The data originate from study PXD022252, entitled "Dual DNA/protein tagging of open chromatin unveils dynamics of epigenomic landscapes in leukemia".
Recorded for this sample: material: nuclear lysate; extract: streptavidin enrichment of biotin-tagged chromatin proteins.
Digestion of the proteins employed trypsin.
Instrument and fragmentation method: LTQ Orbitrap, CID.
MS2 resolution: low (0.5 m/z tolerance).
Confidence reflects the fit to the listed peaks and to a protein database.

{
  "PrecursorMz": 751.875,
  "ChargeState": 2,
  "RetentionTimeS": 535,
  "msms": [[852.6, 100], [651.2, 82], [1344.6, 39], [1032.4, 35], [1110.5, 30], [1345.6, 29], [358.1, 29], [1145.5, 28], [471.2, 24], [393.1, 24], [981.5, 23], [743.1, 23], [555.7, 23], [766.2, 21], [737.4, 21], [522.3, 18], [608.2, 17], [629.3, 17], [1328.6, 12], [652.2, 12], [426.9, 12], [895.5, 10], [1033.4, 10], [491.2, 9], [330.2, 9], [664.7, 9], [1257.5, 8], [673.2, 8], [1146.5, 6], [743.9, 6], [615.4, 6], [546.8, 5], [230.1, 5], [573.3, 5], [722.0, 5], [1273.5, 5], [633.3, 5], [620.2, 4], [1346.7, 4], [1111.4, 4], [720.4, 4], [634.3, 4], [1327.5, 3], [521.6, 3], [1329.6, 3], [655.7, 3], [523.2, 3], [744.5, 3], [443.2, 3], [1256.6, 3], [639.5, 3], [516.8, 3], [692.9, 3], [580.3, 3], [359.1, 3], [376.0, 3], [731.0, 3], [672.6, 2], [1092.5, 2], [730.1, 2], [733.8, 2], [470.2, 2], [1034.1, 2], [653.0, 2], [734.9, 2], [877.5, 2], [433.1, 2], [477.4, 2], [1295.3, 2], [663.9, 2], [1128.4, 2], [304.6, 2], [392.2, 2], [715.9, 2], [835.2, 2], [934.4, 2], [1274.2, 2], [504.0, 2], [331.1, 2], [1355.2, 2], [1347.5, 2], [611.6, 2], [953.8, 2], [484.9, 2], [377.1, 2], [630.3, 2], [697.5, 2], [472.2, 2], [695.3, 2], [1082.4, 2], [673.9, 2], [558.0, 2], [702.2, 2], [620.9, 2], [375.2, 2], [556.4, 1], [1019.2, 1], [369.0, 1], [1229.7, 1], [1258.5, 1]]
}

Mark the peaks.
m/z 330.2: a(1)
m/z 358.1: b(1)
m/z 359.1: b(1) M+1
m/z 393.1: y(3)
m/z 426.9: b(5)(2+)
m/z 443.2: a(2)
m/z 471.2: b(2)
m/z 472.2: b(2) M+1
m/z 491.2: b(6)(2+)
m/z 516.8: y(8)(2+)
m/z 522.3: y(4)
m/z 523.2: y(4) M+1
m/z 555.7: b(7)(2+)
m/z 573.3: y(9)(2+)
m/z 580.3: a(3)
m/z 608.2: b(3)
m/z 629.3: b(8)(2+)
m/z 633.3: y(5)-H2O
m/z 651.2: y(5)
m/z 652.2: y(5) M+1
m/z 664.7: b(9)(2+)
m/z 720.4: b(4)-NH3
m/z 737.4: b(4)
m/z 743.1: precursor-H2O(2+)
m/z 766.2: y(6)
m/z 852.6: b(5)
m/z 895.5: y(7)
m/z 981.5: b(6)
m/z 1032.4: y(8)
m/z 1033.4: y(8) M+1
m/z 1092.5: b(7)-H2O
m/z 1110.5: b(7)
m/z 1111.4: b(7) M+1
m/z 1145.5: y(9)
m/z 1146.5: y(9) M+1
m/z 1257.5: b(8)
m/z 1258.5: b(8) M+1
m/z 1328.6: b(9)
m/z 1329.6: b(9) M+1

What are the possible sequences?
(tmt)-QLHEDEEFAR
ID confidence: high